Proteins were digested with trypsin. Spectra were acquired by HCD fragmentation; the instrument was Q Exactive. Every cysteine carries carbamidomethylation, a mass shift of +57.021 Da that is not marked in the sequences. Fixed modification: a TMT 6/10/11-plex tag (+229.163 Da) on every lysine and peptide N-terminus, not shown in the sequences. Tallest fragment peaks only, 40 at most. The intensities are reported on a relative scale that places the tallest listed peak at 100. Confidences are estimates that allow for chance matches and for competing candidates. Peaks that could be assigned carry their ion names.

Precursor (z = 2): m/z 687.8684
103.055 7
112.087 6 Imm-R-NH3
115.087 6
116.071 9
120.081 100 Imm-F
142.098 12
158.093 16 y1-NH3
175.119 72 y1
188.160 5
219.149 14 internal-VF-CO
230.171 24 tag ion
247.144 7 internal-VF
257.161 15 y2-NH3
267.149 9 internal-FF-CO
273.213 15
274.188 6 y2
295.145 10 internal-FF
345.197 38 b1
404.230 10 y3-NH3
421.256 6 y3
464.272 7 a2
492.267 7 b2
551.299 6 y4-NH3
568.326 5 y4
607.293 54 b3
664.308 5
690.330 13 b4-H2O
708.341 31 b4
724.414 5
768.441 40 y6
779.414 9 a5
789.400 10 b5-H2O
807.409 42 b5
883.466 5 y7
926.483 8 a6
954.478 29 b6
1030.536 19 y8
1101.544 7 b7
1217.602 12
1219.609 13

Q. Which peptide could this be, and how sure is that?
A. DFDTVFFVR - 0.99

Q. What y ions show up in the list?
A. y1, y2, y3, y4, y6, y7 and y8.

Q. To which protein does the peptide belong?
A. Myosin-binding protein C, fast-type (Mybpc2, Q5XKE0), residues 887 to 895.

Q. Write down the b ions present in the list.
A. b1, b2, b3, b4, b5, b6 and b7.

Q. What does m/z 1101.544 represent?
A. Peak at m/z 1101.544, assigned b7: the first 7 residues (DFDTVFF), charge 1+.